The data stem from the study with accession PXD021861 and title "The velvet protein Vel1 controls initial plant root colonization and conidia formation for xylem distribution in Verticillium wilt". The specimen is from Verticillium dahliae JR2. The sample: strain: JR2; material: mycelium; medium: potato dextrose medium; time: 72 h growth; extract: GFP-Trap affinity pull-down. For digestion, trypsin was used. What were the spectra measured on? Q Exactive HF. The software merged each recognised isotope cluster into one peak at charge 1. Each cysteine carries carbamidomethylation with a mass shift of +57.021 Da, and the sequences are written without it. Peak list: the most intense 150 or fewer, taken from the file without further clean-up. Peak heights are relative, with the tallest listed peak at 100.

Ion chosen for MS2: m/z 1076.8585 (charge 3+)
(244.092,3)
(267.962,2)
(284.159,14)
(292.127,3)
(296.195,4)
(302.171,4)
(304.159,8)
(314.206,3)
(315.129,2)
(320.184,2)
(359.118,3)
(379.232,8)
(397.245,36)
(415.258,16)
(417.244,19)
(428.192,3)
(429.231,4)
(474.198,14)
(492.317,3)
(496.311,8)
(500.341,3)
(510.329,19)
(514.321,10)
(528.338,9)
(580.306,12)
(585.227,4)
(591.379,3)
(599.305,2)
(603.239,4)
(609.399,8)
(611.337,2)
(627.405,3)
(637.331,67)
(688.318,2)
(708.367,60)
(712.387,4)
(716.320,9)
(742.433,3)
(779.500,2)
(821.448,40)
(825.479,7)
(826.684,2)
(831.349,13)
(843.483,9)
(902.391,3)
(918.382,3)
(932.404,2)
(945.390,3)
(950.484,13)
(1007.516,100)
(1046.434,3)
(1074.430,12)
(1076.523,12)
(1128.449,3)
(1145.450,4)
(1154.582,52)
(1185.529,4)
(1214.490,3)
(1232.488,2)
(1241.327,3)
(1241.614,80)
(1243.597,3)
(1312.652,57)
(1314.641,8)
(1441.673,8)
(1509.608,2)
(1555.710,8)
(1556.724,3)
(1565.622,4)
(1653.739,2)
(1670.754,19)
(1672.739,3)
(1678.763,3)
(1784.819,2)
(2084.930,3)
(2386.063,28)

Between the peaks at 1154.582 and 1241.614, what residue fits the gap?
Delta = 87.032; match: serine (S) (residue mass 87.032).

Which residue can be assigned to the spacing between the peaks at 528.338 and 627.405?
That is a gap of 99.067, so it matches valine (V) (residue mass 99.068).

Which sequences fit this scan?
ISLTIVDTPGFGDEIDNEASFGEIAGYLER
Confidence: secure, 99%
Not ruled out: none found

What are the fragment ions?
244.092 is NE internal, 284.159 is SLT-H2O internal, 292.127 is SFG internal, 296.195 is b(3)-H2O, 302.171 is SLT internal, 304.159 is y(2), 314.206 is b(3), 315.129 is NEA internal, 359.118 is DNE internal, 397.245 is b(4)-H2O, 415.258 is b(4), 417.244 is y(3), 429.231 is TIVD internal, 474.198 is PGFGD internal, 500.341 is a(5), 510.329 is b(5)-H2O, 528.338 is b(5), 580.306 is y(4), 603.239 is PGFGDE internal, 609.399 is b(6)-H2O, 627.405 is b(6), 637.331 is y(5), 708.367 is y(6), 742.433 is b(7), 821.448 is y(7), 825.479 is b(8)-H2O, 843.483 is b(8), 950.484 is y(8), 1007.516 is y(9), 1154.582 is y(10), 1241.614 is y(11), 1312.652 is y(12), 1441.673 is y(13), 1555.710 is y(14), 1556.724 is y(14) M+1, 1653.739 is y(15)-NH3, 1670.754 is y(15), 2084.930 is y(19), 2386.063 is y(22)